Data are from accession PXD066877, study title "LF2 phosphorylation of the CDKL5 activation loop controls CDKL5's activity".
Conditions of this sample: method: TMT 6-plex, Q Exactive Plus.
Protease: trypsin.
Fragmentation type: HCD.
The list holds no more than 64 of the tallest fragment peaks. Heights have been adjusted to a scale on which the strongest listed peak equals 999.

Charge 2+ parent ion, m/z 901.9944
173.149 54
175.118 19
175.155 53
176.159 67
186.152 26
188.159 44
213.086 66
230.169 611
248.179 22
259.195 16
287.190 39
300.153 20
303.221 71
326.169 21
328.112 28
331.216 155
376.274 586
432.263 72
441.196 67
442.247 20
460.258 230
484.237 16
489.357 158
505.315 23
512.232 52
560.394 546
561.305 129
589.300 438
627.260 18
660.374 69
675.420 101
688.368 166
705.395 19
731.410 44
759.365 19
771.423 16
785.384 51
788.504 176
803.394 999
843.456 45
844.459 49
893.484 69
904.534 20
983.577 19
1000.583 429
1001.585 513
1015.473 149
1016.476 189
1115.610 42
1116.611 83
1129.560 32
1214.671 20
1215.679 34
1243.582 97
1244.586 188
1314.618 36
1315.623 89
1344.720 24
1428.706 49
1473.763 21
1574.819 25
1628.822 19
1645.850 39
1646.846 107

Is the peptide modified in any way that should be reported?
Yes, it bears a TMT 6/10/11-plex tag on the N-terminus and a TMT 6/10/11-plex tag on K12.

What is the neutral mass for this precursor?
Evaluating 2 × (m/z − 1.00728) gives 1801.974 Da.

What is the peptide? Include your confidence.
(tmt)-TEEVDPDIDAIK(tmt)
Probability correct: 99%

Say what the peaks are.
376.274 is y1 +K(tmt), 489.357 is y2 +I, 560.394 is y3 +A, 675.420 is y4 +D, 788.504 is y5 +I, 1000.583 is y7 +PD, 1115.610 is y8 +D, 1214.671 is y9 +V, 331.216 is b1 +(tmt)-T, 460.258 is b2 +E, 589.300 is b3 +E, 688.368 is b4 +V, 803.394 is b5 +D, 1015.473 is b7 +PD, 1243.582 is b9 +ID, 1314.618 is b10 +A, 442.247 is b2-H2O, 785.384 is b5-H2O, 303.221 is a1, 432.263 is a2, 561.305 is a3, 660.374 is a4, 213.086 is internal-DP, 300.153 is internal-IDA, 326.169 is internal-PDI, 328.112 is internal-DPD, 441.196 is internal-EVDP, 512.232 is internal-PDIDA, 230.169 is whole tag, 1001.585 is y7 isotope, 1016.476 is b7 isotope